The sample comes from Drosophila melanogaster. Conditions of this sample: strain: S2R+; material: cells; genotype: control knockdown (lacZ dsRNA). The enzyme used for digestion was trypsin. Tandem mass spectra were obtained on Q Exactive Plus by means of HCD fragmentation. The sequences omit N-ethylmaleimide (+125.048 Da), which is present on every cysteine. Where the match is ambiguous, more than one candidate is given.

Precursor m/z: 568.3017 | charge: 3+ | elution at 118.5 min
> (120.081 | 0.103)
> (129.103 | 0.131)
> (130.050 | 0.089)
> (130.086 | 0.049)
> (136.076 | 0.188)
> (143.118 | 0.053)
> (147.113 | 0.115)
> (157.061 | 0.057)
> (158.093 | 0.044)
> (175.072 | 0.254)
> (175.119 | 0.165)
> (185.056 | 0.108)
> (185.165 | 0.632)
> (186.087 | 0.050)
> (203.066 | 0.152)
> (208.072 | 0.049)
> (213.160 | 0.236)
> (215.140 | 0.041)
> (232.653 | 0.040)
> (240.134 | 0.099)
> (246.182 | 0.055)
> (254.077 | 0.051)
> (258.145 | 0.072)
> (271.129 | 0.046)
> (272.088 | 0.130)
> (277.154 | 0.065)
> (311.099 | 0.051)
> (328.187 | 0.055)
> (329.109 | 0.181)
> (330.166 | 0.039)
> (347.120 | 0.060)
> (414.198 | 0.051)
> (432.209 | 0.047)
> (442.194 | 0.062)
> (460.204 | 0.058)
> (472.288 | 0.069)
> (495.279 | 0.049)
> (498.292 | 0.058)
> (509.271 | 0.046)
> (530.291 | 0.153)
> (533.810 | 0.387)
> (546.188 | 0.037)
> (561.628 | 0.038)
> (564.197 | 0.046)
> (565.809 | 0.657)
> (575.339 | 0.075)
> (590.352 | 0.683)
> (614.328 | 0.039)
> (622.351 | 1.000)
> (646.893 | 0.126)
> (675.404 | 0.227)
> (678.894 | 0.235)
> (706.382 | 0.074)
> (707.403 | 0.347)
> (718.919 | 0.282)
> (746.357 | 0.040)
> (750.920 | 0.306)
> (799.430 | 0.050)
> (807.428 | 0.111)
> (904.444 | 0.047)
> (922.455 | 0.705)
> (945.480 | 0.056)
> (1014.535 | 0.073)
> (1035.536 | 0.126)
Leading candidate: DSSGLLANM[+15.9949]GLRPSIR
Estimated probability: 0.99
Lower-ranked matches: -
Modified residues: oxidation on M9; Mass error: +0.0 ppm; Share of listed intensity explained: 61%; Backbone bonds with an ion: 8 of 15; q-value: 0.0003; Species: Drosophila melanogaster; Neutral mass: 1701.883 Da; Order taken from the database: D1-S2, N8-R12, P13-I15
Ion assignments: 158.093 [y1-NH3], 175.072 [a2], 175.119 [y1], 185.056 [b2-H2O], 186.087 [internal-AN], 203.066 [b2], 240.134 [internal-SGL-H2O], 258.145 [internal-SGL], 272.088 [b3-H2O], 329.109 [b4-H2O], 347.120 [b4], 432.209 [a5], 442.194 [b5-H2O], 460.204 [b5], 472.288 [y4], 498.292 [y9-CH4SO^2+], 530.291 [y9^2+], 533.810 [y10-CH4SO^2+], 565.809 [y10^2+], 590.352 [y11-CH4SO^2+], 622.351 [y11^2+], 646.893 [y12-CH4SO^2+], 675.404 [y13-CH4SO^2+], 678.894 [y12^2+], 707.403 [y13^2+], 718.919 [y14-CH4SO^2+], 750.920 [y14^2+]